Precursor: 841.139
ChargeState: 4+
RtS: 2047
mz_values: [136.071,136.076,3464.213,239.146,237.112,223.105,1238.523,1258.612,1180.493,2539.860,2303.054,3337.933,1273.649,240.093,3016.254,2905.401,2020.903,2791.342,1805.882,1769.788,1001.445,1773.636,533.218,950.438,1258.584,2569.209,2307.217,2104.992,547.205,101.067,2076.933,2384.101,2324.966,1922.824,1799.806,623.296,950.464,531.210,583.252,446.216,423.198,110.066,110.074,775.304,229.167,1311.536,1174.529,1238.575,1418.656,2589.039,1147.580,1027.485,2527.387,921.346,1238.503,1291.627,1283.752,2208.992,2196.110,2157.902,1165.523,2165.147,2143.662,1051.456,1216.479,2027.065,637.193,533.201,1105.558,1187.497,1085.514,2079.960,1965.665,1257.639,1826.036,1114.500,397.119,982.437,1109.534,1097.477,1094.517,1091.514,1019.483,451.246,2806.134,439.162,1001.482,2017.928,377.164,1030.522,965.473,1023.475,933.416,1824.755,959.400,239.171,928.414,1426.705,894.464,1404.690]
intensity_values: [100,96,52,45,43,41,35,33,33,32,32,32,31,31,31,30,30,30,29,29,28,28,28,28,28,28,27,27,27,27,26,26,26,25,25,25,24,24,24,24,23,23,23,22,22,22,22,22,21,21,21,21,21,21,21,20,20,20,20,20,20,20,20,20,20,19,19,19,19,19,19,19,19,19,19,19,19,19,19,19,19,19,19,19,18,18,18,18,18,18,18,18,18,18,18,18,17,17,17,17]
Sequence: EEEKMHEQEKIWEEEKRQEQEDKMW
Confidence: 0.50
Alternative assignments: YEEGKMLVHFERWSHRYDEWIYWDS 0.05
More than one sequence is compatible with the scan.
What each peak is for the first candidate:
* 928.414 = b14 2+
* 446.216 = y3-H2O
* 1023.475 = y15-H2O 2+
* 2303.054 = y17-H2O
* 110.074 = Imm-H

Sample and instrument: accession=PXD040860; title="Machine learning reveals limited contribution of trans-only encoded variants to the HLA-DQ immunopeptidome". The sample originates from Homo sapiens. Sample details: run type: fraction series; strain: IHW09023; material: HLA-homozygous B lymphoblastoid cells; medium: RPMI with 15% fetal bovine serum and sodium pyruvate; extract: HLA-DQ-bound peptides (SPVL3 antibody affinity eluate); fraction: RP-HPLC fraction 27. Sample preparation did not include digestion with a protease. Which instrument? TripleTOF 5600.